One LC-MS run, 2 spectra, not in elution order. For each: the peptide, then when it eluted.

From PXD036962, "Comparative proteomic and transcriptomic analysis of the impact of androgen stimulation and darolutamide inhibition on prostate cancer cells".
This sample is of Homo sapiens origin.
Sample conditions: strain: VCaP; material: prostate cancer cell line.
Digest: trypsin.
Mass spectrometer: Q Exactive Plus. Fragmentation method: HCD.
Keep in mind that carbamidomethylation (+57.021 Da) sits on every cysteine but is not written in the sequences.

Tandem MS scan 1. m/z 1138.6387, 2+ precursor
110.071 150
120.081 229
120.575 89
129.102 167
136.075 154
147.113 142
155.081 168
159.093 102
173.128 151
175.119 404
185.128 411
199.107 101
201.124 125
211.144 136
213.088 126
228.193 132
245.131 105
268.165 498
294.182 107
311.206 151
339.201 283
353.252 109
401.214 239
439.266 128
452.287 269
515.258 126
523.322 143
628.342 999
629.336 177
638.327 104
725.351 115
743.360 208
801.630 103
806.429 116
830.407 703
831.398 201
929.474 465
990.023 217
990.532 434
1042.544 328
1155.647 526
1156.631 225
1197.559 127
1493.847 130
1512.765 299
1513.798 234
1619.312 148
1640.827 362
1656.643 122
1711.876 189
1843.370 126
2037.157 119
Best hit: IAIPGLAGAGNSVLLVSN[Deamidated]LNPER
Match confidence: 98%
Labelled peaks:
m/z 155.081: internal PG
m/z 175.119: y1
m/z 185.128: b2
m/z 211.144: internal IP
m/z 268.165: internal IPG
m/z 339.201: internal AIPG
m/z 401.214: y3
m/z 452.287: b5
m/z 515.258: y4
m/z 628.342: y5
m/z 725.351: y6-H2O
m/z 743.360: y6
m/z 830.407: y7
m/z 929.474: y8
m/z 990.023: y20++
m/z 990.532: y20++ 13C
m/z 1042.544: y9
m/z 1155.647: y10
m/z 1711.876: y17
Recorded at 90.6 min

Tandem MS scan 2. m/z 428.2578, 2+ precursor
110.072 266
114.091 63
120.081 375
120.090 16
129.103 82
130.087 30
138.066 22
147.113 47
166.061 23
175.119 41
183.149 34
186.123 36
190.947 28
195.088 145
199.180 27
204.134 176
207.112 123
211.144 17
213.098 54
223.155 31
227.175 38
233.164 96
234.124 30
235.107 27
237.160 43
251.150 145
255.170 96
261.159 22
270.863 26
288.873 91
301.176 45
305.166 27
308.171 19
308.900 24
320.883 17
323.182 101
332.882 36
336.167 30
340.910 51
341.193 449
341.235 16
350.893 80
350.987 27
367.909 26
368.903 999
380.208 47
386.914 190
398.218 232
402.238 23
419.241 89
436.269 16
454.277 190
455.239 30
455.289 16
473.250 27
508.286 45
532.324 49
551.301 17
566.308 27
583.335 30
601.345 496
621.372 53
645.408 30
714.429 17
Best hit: [Formyl]-IIFLHGK
Match confidence: 85%
Labelled peaks:
m/z 110.072: immonium H
m/z 114.091: a1
m/z 120.081: immonium F
m/z 129.103: y1-H2O
m/z 130.087: y1-NH3
m/z 147.113: y1
m/z 186.123: y2-H2O
m/z 195.088: internal HG
m/z 204.134: y2
m/z 223.155: internal LH-CO
m/z 227.175: a2
m/z 233.164: internal IF-CO
m/z 237.160: b2-H2O
m/z 251.150: internal LH
m/z 255.170: b2
m/z 261.159: internal IF
m/z 301.176: y5++
m/z 308.171: internal LHG
m/z 323.182: y3-H2O
m/z 341.193: y3
m/z 398.218: internal FLH
m/z 402.238: b3
m/z 436.269: y4-H2O
m/z 454.277: y4
m/z 455.239: internal FLHG
m/z 601.345: y5
m/z 714.429: y6
Recorded at 74.4 min